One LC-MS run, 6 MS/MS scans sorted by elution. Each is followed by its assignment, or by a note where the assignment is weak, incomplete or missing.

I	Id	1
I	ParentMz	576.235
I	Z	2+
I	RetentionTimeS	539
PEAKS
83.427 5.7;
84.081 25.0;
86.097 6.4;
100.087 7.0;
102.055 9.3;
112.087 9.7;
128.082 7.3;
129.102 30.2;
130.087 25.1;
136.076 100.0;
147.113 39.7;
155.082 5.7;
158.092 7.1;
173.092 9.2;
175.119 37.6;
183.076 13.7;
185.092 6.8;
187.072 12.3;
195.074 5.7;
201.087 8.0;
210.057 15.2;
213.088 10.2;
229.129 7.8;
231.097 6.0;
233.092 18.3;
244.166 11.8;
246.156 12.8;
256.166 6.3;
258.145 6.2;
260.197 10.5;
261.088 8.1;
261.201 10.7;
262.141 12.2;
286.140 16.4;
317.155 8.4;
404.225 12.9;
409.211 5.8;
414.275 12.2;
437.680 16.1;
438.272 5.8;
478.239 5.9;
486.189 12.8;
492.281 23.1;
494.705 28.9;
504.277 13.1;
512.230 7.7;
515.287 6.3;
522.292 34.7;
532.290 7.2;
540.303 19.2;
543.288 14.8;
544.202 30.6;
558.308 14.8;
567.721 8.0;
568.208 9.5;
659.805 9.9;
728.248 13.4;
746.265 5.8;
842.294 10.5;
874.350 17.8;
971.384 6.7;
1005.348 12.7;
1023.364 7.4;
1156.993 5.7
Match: no confident match

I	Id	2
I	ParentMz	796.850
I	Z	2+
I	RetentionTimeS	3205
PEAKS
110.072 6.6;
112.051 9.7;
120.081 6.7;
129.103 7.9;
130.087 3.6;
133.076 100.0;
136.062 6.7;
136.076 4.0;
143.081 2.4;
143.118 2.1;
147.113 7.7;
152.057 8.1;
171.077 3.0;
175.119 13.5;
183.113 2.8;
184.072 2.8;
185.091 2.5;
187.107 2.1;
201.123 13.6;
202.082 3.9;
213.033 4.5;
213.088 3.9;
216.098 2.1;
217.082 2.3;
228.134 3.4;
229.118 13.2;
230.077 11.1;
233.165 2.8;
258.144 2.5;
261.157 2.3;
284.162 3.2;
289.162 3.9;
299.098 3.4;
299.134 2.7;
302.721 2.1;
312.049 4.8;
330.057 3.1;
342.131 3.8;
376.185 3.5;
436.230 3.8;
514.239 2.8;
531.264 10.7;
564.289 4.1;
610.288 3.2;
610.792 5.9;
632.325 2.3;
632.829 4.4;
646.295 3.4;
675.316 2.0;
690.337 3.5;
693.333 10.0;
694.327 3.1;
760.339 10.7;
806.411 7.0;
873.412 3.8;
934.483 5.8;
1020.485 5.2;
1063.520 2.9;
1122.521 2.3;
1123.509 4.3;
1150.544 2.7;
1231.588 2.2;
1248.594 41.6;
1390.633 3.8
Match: no reliable match

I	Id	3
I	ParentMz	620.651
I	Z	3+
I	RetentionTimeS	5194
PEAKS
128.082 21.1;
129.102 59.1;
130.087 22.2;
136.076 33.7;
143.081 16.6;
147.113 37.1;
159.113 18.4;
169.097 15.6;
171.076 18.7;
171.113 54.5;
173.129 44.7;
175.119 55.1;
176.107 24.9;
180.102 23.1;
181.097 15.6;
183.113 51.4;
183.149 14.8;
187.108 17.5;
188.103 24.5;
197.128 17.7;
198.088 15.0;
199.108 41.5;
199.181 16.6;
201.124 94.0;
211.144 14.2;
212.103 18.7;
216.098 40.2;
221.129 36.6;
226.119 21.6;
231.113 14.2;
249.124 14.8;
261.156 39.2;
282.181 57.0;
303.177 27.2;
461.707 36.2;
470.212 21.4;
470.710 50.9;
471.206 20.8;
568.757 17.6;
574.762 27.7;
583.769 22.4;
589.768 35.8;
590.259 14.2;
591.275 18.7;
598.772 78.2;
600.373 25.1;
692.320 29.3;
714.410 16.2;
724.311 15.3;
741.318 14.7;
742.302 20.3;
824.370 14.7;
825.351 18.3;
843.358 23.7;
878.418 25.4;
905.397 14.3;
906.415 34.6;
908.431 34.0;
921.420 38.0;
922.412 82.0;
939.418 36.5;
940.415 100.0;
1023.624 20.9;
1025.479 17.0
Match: FTESQEDPLVNPIDKK (confidence 85%); or anything else (confidence 15%)
Calculated mass: 1858.9313 Da
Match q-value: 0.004
What each peak is: 129.102 = y1-H2O, 130.087 = y1-NH3, 147.113 = y1, 187.108 = y3-NH3++, 221.129 = a2, 231.113 = b2-H2O, 249.124 = b2, 600.373 = y5, 714.410 = y6, 1023.624 = y9

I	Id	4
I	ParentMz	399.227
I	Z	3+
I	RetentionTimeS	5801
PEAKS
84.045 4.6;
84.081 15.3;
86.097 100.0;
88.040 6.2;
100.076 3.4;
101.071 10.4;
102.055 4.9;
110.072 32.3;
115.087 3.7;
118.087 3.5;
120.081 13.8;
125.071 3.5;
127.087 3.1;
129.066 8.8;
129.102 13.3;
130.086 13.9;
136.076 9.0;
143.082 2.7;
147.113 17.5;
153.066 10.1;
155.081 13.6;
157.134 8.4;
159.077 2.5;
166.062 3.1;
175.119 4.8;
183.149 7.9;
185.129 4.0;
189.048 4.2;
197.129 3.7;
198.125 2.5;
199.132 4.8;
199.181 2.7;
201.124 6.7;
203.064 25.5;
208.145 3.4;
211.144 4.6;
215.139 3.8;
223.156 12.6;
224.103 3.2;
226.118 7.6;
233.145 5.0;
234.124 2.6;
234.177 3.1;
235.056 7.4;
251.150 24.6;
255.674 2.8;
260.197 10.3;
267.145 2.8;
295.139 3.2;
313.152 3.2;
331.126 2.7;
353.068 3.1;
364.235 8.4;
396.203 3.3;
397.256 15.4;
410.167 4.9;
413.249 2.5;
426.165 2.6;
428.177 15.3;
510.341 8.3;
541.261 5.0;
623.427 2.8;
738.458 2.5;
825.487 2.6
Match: not identified

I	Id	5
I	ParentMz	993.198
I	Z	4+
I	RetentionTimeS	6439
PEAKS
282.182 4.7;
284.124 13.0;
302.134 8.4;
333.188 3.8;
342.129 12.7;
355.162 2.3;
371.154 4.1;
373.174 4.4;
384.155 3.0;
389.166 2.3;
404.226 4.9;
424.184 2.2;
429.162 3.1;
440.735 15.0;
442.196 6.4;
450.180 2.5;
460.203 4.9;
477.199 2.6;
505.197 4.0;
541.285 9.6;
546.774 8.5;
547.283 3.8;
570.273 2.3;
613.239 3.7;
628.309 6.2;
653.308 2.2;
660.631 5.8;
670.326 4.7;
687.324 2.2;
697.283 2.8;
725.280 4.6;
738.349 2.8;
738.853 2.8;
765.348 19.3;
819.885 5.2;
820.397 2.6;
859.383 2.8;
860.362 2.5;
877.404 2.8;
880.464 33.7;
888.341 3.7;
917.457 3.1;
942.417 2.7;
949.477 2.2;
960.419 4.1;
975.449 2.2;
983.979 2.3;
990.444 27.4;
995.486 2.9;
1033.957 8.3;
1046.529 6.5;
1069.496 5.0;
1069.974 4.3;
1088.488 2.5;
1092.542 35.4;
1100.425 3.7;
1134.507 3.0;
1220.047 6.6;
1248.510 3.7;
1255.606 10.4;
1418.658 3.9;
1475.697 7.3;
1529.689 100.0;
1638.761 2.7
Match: unknown

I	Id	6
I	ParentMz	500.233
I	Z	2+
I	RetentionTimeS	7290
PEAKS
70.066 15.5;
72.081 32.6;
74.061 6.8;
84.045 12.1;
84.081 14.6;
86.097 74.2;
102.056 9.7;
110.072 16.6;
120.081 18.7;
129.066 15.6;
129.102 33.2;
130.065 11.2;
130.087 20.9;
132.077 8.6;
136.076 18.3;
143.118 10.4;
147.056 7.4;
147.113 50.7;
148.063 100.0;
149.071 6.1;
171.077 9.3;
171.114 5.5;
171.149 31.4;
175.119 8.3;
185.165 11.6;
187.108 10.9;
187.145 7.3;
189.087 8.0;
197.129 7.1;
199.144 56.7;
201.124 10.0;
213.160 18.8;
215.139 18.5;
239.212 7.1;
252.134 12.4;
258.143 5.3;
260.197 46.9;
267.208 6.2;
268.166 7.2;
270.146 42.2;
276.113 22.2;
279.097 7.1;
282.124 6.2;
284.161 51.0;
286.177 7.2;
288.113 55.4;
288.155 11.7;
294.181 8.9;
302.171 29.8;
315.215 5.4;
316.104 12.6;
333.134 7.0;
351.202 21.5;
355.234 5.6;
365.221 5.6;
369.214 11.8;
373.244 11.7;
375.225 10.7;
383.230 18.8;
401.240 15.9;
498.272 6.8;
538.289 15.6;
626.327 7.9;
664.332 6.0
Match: no confident match

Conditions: Species in the dataset: Caenorhabditis elegans and Homo sapiens. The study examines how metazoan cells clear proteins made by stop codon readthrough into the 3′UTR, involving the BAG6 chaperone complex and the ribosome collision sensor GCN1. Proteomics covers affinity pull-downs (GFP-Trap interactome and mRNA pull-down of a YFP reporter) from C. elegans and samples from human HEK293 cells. For digestion, trypsin was used. Note that the data were acquired on Q Exactive HF with HCD fragmentation.